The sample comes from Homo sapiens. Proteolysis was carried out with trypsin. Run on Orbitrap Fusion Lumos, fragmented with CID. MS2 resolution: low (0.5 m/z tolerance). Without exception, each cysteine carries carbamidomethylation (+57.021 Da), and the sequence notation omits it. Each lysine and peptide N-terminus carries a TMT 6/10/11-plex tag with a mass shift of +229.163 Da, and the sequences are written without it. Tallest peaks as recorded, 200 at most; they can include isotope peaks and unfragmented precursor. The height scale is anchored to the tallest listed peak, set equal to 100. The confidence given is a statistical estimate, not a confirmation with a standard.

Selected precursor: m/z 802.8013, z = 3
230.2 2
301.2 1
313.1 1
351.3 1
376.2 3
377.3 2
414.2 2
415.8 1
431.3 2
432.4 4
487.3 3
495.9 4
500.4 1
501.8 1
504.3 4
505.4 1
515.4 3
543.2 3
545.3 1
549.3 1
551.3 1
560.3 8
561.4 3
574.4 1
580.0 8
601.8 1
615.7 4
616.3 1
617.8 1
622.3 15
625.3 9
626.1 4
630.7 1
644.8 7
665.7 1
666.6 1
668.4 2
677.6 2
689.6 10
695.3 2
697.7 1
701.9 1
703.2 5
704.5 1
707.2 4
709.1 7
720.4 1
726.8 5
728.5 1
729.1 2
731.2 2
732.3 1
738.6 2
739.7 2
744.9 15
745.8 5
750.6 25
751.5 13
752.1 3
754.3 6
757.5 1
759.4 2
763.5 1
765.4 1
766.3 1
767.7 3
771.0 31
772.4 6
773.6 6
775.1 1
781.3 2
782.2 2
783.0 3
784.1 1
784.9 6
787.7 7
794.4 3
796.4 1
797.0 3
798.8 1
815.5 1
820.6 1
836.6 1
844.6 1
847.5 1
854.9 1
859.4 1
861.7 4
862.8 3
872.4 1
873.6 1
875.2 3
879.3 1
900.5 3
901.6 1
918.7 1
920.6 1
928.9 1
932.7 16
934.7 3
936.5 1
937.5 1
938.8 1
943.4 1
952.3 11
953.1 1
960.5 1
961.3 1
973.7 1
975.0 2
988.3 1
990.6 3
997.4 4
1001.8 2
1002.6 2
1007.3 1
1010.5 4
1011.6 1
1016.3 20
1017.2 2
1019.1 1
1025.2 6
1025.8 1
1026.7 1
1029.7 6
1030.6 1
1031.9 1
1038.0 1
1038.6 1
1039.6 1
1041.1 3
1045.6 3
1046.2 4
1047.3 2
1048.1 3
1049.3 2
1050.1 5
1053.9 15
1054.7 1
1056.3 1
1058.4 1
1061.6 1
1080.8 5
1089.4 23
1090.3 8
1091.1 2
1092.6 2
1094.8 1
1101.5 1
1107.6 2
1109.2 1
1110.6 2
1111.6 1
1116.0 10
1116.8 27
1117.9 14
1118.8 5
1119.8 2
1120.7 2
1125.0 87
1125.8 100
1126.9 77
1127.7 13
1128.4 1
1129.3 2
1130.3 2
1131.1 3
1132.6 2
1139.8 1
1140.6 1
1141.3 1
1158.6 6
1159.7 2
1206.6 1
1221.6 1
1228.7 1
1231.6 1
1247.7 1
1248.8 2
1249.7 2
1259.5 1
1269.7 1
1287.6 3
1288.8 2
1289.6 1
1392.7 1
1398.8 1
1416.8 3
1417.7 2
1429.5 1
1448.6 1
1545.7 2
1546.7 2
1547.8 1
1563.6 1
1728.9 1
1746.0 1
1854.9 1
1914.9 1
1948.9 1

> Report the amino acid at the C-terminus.
The residue is lysine (K).

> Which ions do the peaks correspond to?
| m/z | ion |
|---|---|
| 376.2 | y1 +K |
| 504.3 | y2 +Q |
| 861.7 | y3 +K |
| 431.3 | y3²⁺ |
| 990.6 | y4 +E |
| 495.9 | y4²⁺ |
| 560.3 | y5²⁺ +E |
| 625.3 | y6²⁺ +E |
| 689.6 | y7²⁺ +E |
| 932.7 | y9²⁺ +KE |
| 622.3 | y9³⁺ |
| 1053.9 | y11²⁺ +LE |
| 543.2 | b3 +ALE |
| 900.5 | b4 +K |
| 1029.7 | b5 +E |
| 1158.6 | b6 +E |
| 580.0 | b6²⁺ |
| 1287.6 | b7 +E |
| 1416.8 | b8 +E |
| 709.1 | b8²⁺ |
| 1545.7 | b9 +E |
| 773.6 | b9²⁺ |
| 952.3 | b10²⁺ +K |
| 1016.3 | b11²⁺ +Q |
| 744.9 | y8-H2O²⁺ |
| 505.4 | y2+i |
| 862.8 | y3+i |
| 901.6 | b4+i |
| 1030.6 | b5+i |
| 1159.7 | b6+i |
| 1417.7 | b8+i |
| 1546.7 | b9+i |

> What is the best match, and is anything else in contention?
ALEKEEEEEKQK
Confidence: 99%

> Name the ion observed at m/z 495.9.
Assignment for m/z 495.9: y4²⁺, i.e. the last 4 residues (EKQK), charge 2+.

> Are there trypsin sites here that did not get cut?
Missed cleavages: 2; C-terminal to K4 and K10.

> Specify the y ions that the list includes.
y1, y2, y3, y4, y5, y6, y7, y9 and y11.

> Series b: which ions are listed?
b3, b4, b5, b6, b7, b8, b9, b10 and b11.